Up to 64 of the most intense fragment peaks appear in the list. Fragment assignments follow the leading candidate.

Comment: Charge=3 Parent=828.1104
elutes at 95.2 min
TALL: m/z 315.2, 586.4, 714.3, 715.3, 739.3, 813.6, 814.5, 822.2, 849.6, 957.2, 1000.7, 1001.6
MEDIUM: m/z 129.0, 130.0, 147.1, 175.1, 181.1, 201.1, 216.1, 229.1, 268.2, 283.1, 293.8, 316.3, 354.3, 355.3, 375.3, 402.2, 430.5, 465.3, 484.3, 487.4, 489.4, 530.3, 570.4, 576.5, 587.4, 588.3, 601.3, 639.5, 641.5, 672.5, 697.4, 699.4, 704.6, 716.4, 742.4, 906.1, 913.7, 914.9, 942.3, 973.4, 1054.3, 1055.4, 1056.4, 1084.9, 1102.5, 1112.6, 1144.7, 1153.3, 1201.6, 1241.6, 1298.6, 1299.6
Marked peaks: 822.2 precursor-H2O 3+, 1000.7 y_21 2+, 739.3 y_23 3+, 315.2 y_3, 849.6 y_18 2+, 957.2 y_20 2+, 906.1 b_16 2+, 641.5 b_11 2+, 601.3 y_7 or y_13 2+, 913.7 y_19 2+, 672.5 y_8, 402.2 y_4, 530.3 y_6, 570.4 b_4, 1084.9 b_21 2+, 639.5 b_5-H2O, 147.1 y_1, 465.3 b_3-H2O, 1201.6 y_13, 201.1 y_2-NH3, 268.2 b_1, 1102.5 y_12
Interpretation: [+210.1984]-GSQSSKAPRGDVTAEEAAGASPAK (good)
PTMs: myristoylation on the N-terminus | Monoisotopic mass: 2481.3075 Da | Error: +0.8 ppm | Backbone bonds with an ion: 12 of 23 | Protein: MARCKS-related protein (MARCKSL1, P49006) | Order not fixed by the main ion series: S2-Q3, A7-D11, T13-E16, G19-A20, P22-A23

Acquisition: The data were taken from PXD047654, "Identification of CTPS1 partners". The sample under study is from Homo sapiens. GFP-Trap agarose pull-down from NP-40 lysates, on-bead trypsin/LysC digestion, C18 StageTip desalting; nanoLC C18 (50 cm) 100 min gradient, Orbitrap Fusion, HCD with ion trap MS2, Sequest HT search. Sample details: strain: HEK293T; material: cells; extract: GFP-Trap immunoprecipitate, on-bead tryptic digest. The protease here was trypsin. Data were collected with HCD fragmentation on Orbitrap Fusion. Expect fragment mass errors of up to 0.5 m/z.